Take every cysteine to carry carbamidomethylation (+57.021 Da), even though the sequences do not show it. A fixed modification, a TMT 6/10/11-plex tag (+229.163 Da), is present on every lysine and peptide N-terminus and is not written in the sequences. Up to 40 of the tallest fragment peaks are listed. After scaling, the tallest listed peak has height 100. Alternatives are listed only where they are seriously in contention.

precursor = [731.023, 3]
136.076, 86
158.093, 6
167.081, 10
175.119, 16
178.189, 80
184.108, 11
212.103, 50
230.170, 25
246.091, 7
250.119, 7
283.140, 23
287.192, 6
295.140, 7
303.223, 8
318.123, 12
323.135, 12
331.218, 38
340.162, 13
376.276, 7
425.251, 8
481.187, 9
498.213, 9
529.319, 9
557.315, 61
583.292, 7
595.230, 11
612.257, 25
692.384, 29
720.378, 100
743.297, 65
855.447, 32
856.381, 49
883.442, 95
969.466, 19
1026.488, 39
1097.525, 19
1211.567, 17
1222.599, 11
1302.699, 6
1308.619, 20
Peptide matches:
* TPEYYPNAGLIMNYCR (confidence 99%)
Modifications: only the fixed ones
Elemental formula: C95[13C]4H148N23[15N]O28S2
Calculated mass: 2190.0441 Da
Share of listed intensity explained: 86%
Bonds covered: 13 of 15
Source protein: Apolipoprotein(a) (LPA, P08519)
Species: Homo sapiens
Observed mass: 2190.047 Da
Stretches of unproven order: P2-E3, Y14-C15
What each peak is: 175.12 y1, 498.21 y3, 612.26 y4, 743.30 y5, 856.38 y6, 969.47 y7, 1026.49 y8, 1097.53 y9, 1211.57 y10, 1308.62 y11, 331.22 b1, 557.32 b3, 720.38 b4, 883.44 b5, 1222.60 b9, 158.09 y1-NH3, 318.12 y2-NH3, 481.19 y3-NH3, 595.23 y4-NH3, 303.22 a1, 529.32 a3, 692.38 a4, 855.45 a5, 184.11 internal PN-CO, 212.10 internal PN, 246.09 internal MN, 283.14 internal PNA, 340.16 internal PNAG, 136.08 Imm-Y, 230.17 whole tag

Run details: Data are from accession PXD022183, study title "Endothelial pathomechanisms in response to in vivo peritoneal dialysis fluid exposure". Species sampled: Homo sapiens. Enzyme: trypsin. The mass spectrometer used was Q Exactive, with HCD as the fragmentation method.